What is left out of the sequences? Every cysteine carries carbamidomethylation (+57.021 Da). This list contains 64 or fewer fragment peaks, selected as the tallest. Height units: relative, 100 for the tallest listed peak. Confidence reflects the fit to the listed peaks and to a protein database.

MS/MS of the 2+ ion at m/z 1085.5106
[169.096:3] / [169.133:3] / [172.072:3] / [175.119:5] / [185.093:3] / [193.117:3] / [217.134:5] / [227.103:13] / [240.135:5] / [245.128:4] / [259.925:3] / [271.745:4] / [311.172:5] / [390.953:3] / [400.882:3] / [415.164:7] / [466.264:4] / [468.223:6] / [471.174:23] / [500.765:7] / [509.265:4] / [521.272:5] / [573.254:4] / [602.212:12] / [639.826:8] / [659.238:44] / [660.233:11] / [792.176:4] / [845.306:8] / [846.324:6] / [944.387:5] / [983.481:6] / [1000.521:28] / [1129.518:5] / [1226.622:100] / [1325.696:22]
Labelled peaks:
175.12  y1 +R
1000.52  y10
500.77  y10++
1226.62  y12 +PE
1325.70  y13 +V
471.17  b4
602.21  b5 +M
659.24  b6 +G
845.31  b7 +W
944.39  b8 +V
245.13  y2-NH3
983.48  y10-NH3
169.10  int PA
227.10  int PE
415.16  int PEMG
Likeliest peptide: [Acetyl]-SDPEMGWVPEPPAMTLGASR - good, 90%
Mods: acetylation on the N-terminus
Precursor mass error: +9.0 ppm
Matched intensity: 75%
Cleavages seen: 7 of 19
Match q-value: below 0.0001
Source protein: Copine-6 (Cpne6, Q9Z140)
Observed mass: 2169.007 Da
Residues whose order the peaks leave open: S1-E4, P9-E10, P11-S19

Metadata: Species sampled: Mus musculus. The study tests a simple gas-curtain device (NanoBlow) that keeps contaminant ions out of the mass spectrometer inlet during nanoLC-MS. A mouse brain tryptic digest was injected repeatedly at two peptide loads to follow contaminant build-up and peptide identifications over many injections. Conditions of this sample: material: brain tryptic digest; dose: 100 ng peptide injected. The sample was digested using trypsin. Fragmentation by HCD; spectra measured on Q Exactive.